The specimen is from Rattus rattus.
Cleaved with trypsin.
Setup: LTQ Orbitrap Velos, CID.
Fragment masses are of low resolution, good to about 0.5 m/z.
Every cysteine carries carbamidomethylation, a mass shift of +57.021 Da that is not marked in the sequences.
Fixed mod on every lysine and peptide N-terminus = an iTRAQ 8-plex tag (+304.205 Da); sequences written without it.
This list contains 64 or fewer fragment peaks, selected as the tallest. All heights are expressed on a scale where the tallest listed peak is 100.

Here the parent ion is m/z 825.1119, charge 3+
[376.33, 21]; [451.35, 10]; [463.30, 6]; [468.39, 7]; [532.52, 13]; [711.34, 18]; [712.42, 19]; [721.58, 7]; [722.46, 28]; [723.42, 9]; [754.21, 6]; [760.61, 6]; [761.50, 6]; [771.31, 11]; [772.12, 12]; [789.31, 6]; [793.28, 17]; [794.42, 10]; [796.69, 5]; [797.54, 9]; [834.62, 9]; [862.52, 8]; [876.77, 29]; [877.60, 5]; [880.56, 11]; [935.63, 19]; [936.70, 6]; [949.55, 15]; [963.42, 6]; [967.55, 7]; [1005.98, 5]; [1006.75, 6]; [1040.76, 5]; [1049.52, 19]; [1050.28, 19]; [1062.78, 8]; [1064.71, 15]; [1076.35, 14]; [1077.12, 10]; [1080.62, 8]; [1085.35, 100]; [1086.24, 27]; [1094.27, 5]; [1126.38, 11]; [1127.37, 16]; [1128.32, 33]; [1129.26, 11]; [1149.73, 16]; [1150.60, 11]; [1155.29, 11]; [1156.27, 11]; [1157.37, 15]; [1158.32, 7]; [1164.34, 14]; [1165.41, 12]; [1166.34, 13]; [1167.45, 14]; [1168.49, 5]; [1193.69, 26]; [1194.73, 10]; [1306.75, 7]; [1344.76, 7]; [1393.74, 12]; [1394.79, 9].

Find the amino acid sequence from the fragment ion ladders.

A neutral mass of 2472.314 Da follows from the precursor at m/z 825.1119 with charge 3+.

y ladder (C-terminus first), start = water + proton (19.018):
y 834.62: +815.60 = a gap that this step does not resolve
y 935.63: +101.01 = T
y 1064.71: +129.08 = E
y 1193.69: +128.98 = E
y 1306.75: +113.06 = L/I
y 1393.74: +86.99 = S
From the last y ion to the intact peptide (MH+): 1079.58 = a gap that this step does not resolve

Here is the b series, read from the N-terminus and starting from a proton (1.007):
b1 376.33: +375.32 = A with the terminal +304.21
b2 463.30: +86.97 = S
b 722.46: +259.16 = a mass that would fit C(+57.02) + V, or M + Q
b 793.28: +70.82 = A
b 880.56: +87.28 = S
b 967.55: +86.99 = S
b 1080.62: +113.07 = L/I
b 1167.45: +86.83 = S

Sequence with mass gaps: AS[259.16]ASSLSLEET[815.60]. Read L as L or I.

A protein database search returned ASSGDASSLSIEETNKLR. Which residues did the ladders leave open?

The gap of 259.16 is SGD, calculated 259.080.
The gap of 815.60 is NK(itraq8)LR, calculated 815.528.
The peptide's calculated mass is 2472.328 Da.

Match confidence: near certain
Explained peaks: 834.62: y4; 935.63: y5; 468.39: y5²⁺; 1064.71: y6; 1193.69: y7; 1306.75: y8; 1393.74: y9; 754.21: y10²⁺; 797.54: y11²⁺; 876.77: y13²⁺; 1005.98: y16²⁺; 1049.52: y17²⁺; 376.33: b1; 463.30: b2; 722.46: b5; 793.28: b6; 880.56: b7; 967.55: b8; 1080.62: b9; 1167.45: b10; 1040.76: y17-H2O²⁺; 862.52: b7-H2O; 949.55: b8-H2O; 723.42: b5 isotope; 794.42: b6 isotope; 936.70: y5 isotope; 1168.49: b10 isotope; 1194.73: y7 isotope; 1394.79: y9 isotope